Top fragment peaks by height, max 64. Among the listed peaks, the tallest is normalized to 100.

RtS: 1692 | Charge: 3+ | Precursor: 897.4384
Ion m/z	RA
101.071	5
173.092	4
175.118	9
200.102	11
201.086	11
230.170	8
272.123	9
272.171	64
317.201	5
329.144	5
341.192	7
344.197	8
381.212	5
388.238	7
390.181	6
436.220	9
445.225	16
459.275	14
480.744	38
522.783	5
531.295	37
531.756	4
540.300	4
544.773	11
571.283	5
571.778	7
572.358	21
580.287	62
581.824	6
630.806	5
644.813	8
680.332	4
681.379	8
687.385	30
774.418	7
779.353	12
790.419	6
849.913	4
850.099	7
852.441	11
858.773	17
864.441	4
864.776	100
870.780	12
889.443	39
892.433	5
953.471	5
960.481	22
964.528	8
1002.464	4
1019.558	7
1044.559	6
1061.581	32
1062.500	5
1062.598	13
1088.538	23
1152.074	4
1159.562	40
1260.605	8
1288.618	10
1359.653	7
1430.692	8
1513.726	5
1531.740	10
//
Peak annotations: imm Q 101.071, internal AT 173.092, y1 175.118, internal AQ 200.102, internal AE 201.086, tag ion 230.170, internal AEA 272.123, y2 272.171, b1 317.201, internal QAE 329.144, y3-H3PO4 341.192, internal PPSV 381.212, b2 388.238, y6²⁺ 390.181, b3 459.275, y10-H3PO4²⁺ 531.295, y9²⁺ 531.756, y10-H2O²⁺ 571.283, b4 572.358, y10²⁺ 580.287, y11-H3PO4²⁺ 581.824, y11²⁺ 630.806, y6-H3PO4 681.379, b5 687.385, b6 774.418, y6 779.353, y17-H3PO4²⁺ 852.441, p-H3PO4³⁺ 864.776, b7 889.443, y17-H2O²⁺ 892.433, y19-H3PO4²⁺ 953.471, b8 960.481, y9-H3PO4 964.528, y19²⁺ 1002.464, y10-H3PO4 1061.581, y9 1062.500, b9 1088.538, y11 1260.605, b11 1288.618, b12 1359.653, b13 1430.692, b14-H2O 1513.726, b14 1531.740
Possible peptides: {"[TMT6plex]-SAALDSDAQAEAATPPSVPSRS[Phospho]PR": "fairly confident, 95%"}
Mods: a TMT 6/10/11-plex tag on the N-terminus and phosphorylation on S22 | Chemical formula: C106[13C]4H182N32[15N]O43P | Calculated monoisotopic mass: 2689.2911 Da | Precursor error: +0.8 ppm | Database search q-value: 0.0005 | From protein: 182 kDa tankyrase-1-binding protein (tnks1bp1, G1EIL6)

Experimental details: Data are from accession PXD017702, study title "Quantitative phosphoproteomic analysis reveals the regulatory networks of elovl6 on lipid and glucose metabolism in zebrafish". Taxonomy: Danio rerio. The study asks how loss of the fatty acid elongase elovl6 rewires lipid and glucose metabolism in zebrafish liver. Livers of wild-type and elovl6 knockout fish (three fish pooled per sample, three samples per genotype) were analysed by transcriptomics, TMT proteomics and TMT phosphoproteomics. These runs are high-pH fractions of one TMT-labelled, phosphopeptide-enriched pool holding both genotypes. Conditions of this sample: material: liver; extract: IMAC phosphopeptide enrichment; tmt mix: wild type and elovl6 knockout livers. Digestion of the proteins employed trypsin. Mass spectrometer: Q Exactive Plus. Fragmentation method: HCD.